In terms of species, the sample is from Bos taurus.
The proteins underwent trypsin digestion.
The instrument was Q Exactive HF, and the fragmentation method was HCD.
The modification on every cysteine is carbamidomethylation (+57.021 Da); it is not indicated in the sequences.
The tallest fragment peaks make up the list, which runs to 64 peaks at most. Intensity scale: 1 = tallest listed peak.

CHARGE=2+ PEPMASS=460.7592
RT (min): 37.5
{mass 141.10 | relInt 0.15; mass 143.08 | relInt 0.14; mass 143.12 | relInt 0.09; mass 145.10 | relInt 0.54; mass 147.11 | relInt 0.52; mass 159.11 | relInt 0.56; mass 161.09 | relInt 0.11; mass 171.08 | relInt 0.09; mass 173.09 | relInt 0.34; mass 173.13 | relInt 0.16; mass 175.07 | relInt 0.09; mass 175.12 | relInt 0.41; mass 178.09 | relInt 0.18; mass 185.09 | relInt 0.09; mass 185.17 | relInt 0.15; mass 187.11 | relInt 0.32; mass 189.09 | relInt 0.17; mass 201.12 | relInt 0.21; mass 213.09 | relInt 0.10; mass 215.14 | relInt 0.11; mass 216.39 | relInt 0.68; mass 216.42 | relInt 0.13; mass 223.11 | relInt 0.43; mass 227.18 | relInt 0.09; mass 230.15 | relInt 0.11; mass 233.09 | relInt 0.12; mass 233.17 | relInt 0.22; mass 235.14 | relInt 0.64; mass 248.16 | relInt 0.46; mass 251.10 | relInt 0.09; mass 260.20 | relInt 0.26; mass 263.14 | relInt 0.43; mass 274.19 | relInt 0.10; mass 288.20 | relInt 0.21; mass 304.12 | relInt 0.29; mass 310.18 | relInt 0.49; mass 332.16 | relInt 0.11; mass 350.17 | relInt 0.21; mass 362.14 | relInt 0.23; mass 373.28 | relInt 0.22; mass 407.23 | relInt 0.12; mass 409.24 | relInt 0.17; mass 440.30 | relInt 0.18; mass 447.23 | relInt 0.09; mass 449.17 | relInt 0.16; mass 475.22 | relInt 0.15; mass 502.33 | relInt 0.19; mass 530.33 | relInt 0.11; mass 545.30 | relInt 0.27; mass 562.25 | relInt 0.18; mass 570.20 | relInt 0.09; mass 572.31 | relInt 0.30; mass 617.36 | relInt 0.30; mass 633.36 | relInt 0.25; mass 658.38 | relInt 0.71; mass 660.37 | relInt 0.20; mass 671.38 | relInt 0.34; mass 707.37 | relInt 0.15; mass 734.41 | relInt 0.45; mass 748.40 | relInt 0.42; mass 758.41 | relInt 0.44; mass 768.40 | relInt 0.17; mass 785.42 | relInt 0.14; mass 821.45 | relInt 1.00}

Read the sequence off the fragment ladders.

The precursor at m/z 460.7592 with charge 2+ has a neutral mass of 919.504 Da.

The y ions, taken from the C-terminus, build up from water plus a proton (19.018):
y1 147.11: +128.09 = K
y2 260.20: +113.09 = L/I
y3 373.28: +113.08 = L/I
y4 502.33: +129.05 = E
y5 633.36: +131.03 = M
y6 734.41: +101.05 = T
y7 821.45: +87.04 = S
From the end of the y ladder to the whole peptide (MH+): 99.06 = V

Calculated mass 919.505 Da; matched peptide VSTMEIIK. The mass differences alone cannot distinguish L from I.

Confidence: 99%
Annotation: y1 = 147.11, y2 = 260.20, y3 = 373.28, y4 = 502.33, y5 = 633.36, y6 = 734.41, y7 = 821.45, b2 = 187.11, a2 = 159.11, int(TME) = 362.14, int(STME) = 449.17, int(TMEI) = 475.22